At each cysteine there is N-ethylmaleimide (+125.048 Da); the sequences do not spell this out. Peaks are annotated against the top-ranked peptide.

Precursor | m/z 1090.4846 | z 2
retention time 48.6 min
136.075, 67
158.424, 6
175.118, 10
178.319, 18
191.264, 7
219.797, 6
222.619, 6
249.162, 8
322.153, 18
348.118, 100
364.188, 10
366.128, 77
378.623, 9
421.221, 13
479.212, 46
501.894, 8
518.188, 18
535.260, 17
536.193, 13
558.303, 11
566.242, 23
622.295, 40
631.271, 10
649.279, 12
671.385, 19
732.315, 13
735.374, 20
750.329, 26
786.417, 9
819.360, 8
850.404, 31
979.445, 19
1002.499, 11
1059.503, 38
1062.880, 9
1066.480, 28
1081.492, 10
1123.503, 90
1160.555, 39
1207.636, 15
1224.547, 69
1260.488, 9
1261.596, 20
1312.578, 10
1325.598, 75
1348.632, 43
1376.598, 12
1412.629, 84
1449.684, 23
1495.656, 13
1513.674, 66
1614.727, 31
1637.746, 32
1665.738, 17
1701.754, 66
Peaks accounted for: imm. Y 136.075; y1 175.118; y2 322.153; b3-H2O 348.118; internal-SYI 364.188; b3 366.128; y3 421.221; b4 479.212; y4 535.260; b5 566.242; y5 622.295; b6-H2O 649.279; y6-CH4SO 671.385; y6 735.374; b7-H2O 750.329; y7 850.404; y8 979.445; y10-CH4SO 1059.503; y9 1066.480; y10 1123.503; y11-CH4SO 1160.555; y11 1224.547; y12-CH4SO 1261.596; y12 1325.598; y13-CH4SO 1348.632; y13 1412.629; y14-CH4SO 1449.684; y14-H2O 1495.656; y14 1513.674; y15 1614.727; y16-CH4SO 1637.746; y16 1701.754
Candidate: DSYISTTSTTGSEDLSNVM[+15.9949]R (prob. 0.99)
PTMs: oxidation on M19
Calculated mass: 2178.9587 Da
Error: -1.8 ppm
Explained intensity: 84%
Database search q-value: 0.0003
Measured neutral mass: 2178.955 Da

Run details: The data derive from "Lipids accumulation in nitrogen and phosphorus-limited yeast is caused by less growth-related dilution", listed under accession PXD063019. The study covers Yarrowia lipolytica and Rhodotorula toruloides. Conditions of this sample: strain: IFO0880; material: cells; method: label-free data-dependent acquisition, Orbitrap Fusion Lumos. Proteolysis: trypsin. Dissociation method: HCD.